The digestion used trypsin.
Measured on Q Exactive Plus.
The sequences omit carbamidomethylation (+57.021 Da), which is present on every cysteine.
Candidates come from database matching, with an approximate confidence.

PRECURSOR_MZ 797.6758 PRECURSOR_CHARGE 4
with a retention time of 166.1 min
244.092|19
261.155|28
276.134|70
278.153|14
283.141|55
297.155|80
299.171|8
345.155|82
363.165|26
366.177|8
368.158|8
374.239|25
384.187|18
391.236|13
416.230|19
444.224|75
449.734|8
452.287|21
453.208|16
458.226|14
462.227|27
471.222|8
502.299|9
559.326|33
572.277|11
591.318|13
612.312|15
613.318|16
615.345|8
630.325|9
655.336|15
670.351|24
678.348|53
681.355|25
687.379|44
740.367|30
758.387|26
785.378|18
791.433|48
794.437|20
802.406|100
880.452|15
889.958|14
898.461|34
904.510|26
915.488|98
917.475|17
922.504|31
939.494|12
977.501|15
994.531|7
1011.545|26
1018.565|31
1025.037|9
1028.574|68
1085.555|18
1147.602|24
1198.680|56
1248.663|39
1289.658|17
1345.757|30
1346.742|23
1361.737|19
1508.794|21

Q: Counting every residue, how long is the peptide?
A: 29 residues in total.

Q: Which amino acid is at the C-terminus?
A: K, that is, lysine.

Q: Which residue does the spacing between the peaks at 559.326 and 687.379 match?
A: With a residue mass of 128.059, glutamine (Q) matches the gap of 128.053.

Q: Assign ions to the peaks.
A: {"y7": 802.406, "y8": 915.488, "b3-H2O": 345.155, "int PAQ": 297.155, "b4-H2O": 444.224, "b2": 276.134, "y9": 1028.574, "y11": 1198.680, "int QPG": 283.141, "y6": 687.379, "y8-NH3": 898.461, "y5": 559.326, "b7-H2O": 740.367, "y12": 1345.757, "y2": 261.155, "b4": 462.227, "b7": 758.387, "y9-NH3": 1011.545, "b3": 363.165, "y3": 374.239, "y6-NH3": 670.351, "int PLLQ": 452.287, "y13": 1508.794, "int DQ": 244.092, "int PGQT": 384.187, "y7-NH3": 785.378, "b6-H2O": 612.312, "y4": 502.299, "b6": 630.325, "int PGQTS": 471.222, "int YFG": 368.158, "y8-NH3^2": 449.734}

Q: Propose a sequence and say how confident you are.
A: FQSVPAQPGQTSPLLQYFGILLDQGQLNK (very high, 99%)
Further peaks fit a co-eluting peptide: IANSSLGTATIITENLISEALMK (3+, m/z 797.43): y2 278.153, b3 299.171, y3 391.236, y5 591.318, y6 678.348, y7 791.433, y9 1018.565, y10 1147.602, y12 1361.737